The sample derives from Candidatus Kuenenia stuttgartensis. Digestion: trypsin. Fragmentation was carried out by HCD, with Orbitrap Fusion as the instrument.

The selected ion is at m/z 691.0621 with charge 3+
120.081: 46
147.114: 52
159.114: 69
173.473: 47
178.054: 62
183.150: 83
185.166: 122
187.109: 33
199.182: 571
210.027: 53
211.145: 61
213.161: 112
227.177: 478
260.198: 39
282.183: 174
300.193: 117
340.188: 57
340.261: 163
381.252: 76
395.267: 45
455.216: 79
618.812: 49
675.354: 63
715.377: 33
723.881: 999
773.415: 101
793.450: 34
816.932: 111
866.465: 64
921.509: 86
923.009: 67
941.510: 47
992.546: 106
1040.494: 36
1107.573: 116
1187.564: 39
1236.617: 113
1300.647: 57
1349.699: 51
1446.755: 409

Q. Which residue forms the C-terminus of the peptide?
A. The residue is lysine (K).

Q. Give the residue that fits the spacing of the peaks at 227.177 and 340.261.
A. The two peaks differ by 113.084; this matches leucine or isoleucine (L/I), residue mass 113.084.

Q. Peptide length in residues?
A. Its length is 19 residues.

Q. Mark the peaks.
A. y1 +K = 147.114; y2 +L = 260.198; y6 = 793.450; y8 +GA = 921.509; y9 +A = 992.546; y10 +D = 1107.573; y11 +E = 1236.617; y11^2+ = 618.812; y12 +L = 1349.699; y12^2+ = 675.354; y13 +P = 1446.755; y13^2+ = 723.881; y14^2+ +V = 773.415; y15^2+ +S = 816.932; y16^2+ +V = 866.465; y17^2+ +L = 923.009; b2 +II = 227.177; b3 +L = 340.261; a2 = 199.182; int VS-CO = 159.114; int PL-CO = 183.150; int LV-CO = 185.166; int VS = 187.109; int PL = 211.145; int LV = 213.161; int LVS-H2O = 282.183; int LVS = 300.193; int PLE = 340.188; int PLED = 455.216; immonium F = 120.081

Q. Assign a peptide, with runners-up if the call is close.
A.
  IILVSVPLEDAGAKEEFLK, 0.99

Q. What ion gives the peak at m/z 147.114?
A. The ion y1 accounts for m/z 147.114: the last residue (K), charge 1+.

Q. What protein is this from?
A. Membrane-associated zinc metalloprotease (KsCSTR_09190, Q1PZ35, Kuenenia stuttgartiensis), residues 356 to 374 (other genes whose proteins hold it: 1).